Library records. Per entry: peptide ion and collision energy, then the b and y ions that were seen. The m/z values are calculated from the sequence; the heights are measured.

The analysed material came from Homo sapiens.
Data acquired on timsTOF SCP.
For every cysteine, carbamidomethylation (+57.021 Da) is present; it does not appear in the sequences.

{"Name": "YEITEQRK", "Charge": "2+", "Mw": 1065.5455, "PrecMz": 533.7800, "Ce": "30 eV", "mzs": [293.113,406.197,431.272,507.245,560.315,661.363,774.447,903.489,920.447], "intensities": [0.56,0.66,0.37,0.36,0.43,1.00,0.58,0.25,0.23], "ion": ["b2","b3","y3","b4","y4","y5","y6","y7","b7"]}

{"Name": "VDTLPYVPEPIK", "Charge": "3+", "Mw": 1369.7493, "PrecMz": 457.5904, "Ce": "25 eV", "mzs": [471.768,528.310,578.834,636.348,689.350,1014.514], "intensities": [0.29,0.33,0.76,1.00,0.03,0.17], "ion": ["y8^2+","y9^2+","y10^2+","y11^2+","b6","b9"]}

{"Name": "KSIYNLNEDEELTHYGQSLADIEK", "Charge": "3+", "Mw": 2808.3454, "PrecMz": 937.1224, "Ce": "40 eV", "mzs": [276.155,389.239,492.282,606.325,630.815,681.338,719.409,866.923,924.437,925.434,960.500,1123.563,1260.622], "intensities": [0.70,0.92,0.72,0.66,0.56,0.74,0.43,1.00,0.28,0.87,0.20,0.43,0.41], "ion": ["y2","y3","b4","b5","y11^2+","y12^2+","b6","y15^2+","y16^2+","b15^2+","y9","y10","y11"]}

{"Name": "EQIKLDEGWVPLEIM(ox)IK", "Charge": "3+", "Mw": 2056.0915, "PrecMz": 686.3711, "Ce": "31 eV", "mzs": [381.725,430.252,479.786,520.316,550.275,599.809,612.372,649.359,762.443,859.496,900.502,913.463,1099.542,1144.643,1198.610], "intensities": [1.00,0.75,0.57,0.11,0.84,0.50,0.50,0.31,0.22,0.99,0.53,0.39,0.67,0.05,0.74], "ion": ["y6^2+","y7^2+","y8^2+","y4","b9^2+","b10^2+","b5","y5","y6","y7","y15^2+","b8","b9","y9","b10"]}

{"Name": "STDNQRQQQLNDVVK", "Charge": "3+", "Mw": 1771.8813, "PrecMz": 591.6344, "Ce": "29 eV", "mzs": [418.157,479.720,574.320,678.373,687.404,735.395,792.908,815.462,830.375,958.434,1071.579], "intensities": [0.26,1.00,0.51,0.44,0.16,0.32,0.76,0.34,0.48,0.09,0.26], "ion": ["b4","b8^2+","y5","y11^2+","y6","y12^2+","y13^2+","y7","b7","b8","y9"]}

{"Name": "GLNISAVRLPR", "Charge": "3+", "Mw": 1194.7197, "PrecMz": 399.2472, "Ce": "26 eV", "mzs": [285.156,320.716,385.256,399.751,456.293,513.314,541.357,640.425,798.494], "intensities": [0.28,0.38,0.31,0.77,0.28,1.00,0.22,0.16,0.42], "ion": ["b3","y5^2+","y3","y7^2+","y8^2+","y9^2+","y4","y5","y7"]}

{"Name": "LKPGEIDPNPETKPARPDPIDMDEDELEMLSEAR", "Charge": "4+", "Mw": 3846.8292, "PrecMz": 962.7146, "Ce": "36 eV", "mzs": [575.315,706.355,753.414,946.916,948.482,1166.525], "intensities": [0.53,0.54,0.58,1.00,0.40,0.58], "ion": ["y5","y6","b7","y16^2+","y8","y20^2+"]}

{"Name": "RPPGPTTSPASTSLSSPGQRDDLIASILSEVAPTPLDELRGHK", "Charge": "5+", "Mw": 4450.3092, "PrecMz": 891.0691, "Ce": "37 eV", "mzs": [481.756,525.272,532.796,606.336,619.312,631.846,667.365,675.854,707.383,716.899,719.370,762.886,794.416,824.936,854.448,881.478,891.468,938.020,967.532,981.536,1064.585,1073.597,1150.585,1262.685,1345.691], "intensities": [0.62,0.60,0.59,0.43,0.34,0.58,0.91,0.29,0.23,0.49,0.41,0.28,0.68,1.00,0.44,0.56,0.42,0.55,0.38,0.52,0.04,0.38,0.11,0.22,0.33], "ion": ["b10^2+","b11^2+","y9^2+","b6","b13^2+","y11^2+","y12^2+","b14^2+","b7","y13^2+","b15^2+","b16^2+","b8","y15^2+","y7","y16^2+","b9","y17^2+","y8","y18^2+","y9","y20^2+","b12","y11","b27^2+"]}

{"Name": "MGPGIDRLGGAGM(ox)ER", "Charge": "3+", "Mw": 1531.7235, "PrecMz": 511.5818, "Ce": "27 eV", "mzs": [449.234,451.197,508.218,539.259,595.801,615.292,624.312,672.838,693.298,701.349], "intensities": [0.92,0.03,0.27,0.45,0.41,0.41,1.00,0.80,0.22,0.56], "ion": ["b9^2+","y3","y4","y10^2+","y11^2+","b13^2+","y12^2+","y13^2+","y7","y14^2+"]}